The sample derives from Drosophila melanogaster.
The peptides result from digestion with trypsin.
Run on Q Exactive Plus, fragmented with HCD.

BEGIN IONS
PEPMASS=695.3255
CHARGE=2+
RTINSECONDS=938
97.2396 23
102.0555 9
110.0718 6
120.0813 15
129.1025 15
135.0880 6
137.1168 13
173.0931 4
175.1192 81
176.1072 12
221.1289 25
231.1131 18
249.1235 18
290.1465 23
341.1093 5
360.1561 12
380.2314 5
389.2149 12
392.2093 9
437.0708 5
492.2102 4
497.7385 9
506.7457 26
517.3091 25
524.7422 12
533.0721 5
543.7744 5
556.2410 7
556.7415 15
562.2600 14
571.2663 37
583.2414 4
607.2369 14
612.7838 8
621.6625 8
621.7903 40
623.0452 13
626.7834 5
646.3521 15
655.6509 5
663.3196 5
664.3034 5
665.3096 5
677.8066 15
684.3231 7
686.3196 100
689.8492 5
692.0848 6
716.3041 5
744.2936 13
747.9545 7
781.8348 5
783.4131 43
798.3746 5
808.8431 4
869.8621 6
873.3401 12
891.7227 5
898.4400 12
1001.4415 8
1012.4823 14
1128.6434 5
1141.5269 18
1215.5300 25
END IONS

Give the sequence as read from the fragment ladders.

Converting the precursor at m/z 695.3255 (2+) to neutral mass gives 1388.636 Da.

Starting from water plus a proton (19.018), the y series reads from the C-terminus:
y1 175.1192: +156.1014 = R
y2 290.1465: +115.0273 = D
y3 389.2149: +99.0684 = V
y4 517.3091: +128.0942 = K
y5 646.3521: +129.0430 = E
y6 783.4131: +137.0610 = H
y7 898.4400: +115.0269 = D
y8 1012.4823: +114.0423 = N
y9 1141.5269: +129.0446 = E
How far from the last y ion to MH+? 248.12 = a gap (could be F + T, in either order)

Start at 1.007 (a proton) and follow the b series from the N-terminus:
b2 249.1235: +248.1162 = a gap (could be F + T, in either order)
b4 492.2102: +243.0867 = a gap (could be D + Q, or E + N, or G + W, in either order)
b5 607.2369: +115.0267 = D
b6 744.2936: +137.0567 = H
b7 873.3401: +129.0465 = E
b8 1001.4415: +128.1014 = K
b10 1215.5300: +214.0885 = a gap (could be D + V, in either order)
Gap from the last b ion to MH+ - H2O: 156.10 = R

Together the steps give [gap 248.1162]ENDHEKVDR, with each open stretch written as its mass.

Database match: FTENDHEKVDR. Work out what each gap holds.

248.1162 Da is FT, whose residues add up to 248.116.
Calculated mass 1388.632 Da; observed 1388.636 Da.

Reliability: very high, 99%
Fragment ions:
175.1192	y1
290.1465	y2
389.2149	y3
517.3091	y4
646.3521	y5
783.4131	y6
392.2093	y6 2+
898.4400	y7
1012.4823	y8
506.7457	y8 2+
1141.5269	y9
571.2663	y9 2+
621.7903	y10 2+
249.1235	b2
492.2102	b4
607.2369	b5
744.2936	b6
873.3401	b7
1001.4415	b8
1215.5300	b10
497.7385	y8-H2O 2+
562.2600	y9-H2O 2+
612.7838	y10-H2O 2+
231.1131	b2-H2O
360.1561	b3-H2O
221.1289	a2
716.3041	a6
686.3196	precursor-H2O 2+
102.0555	immonium E
110.0718	immonium H
120.0813	immonium F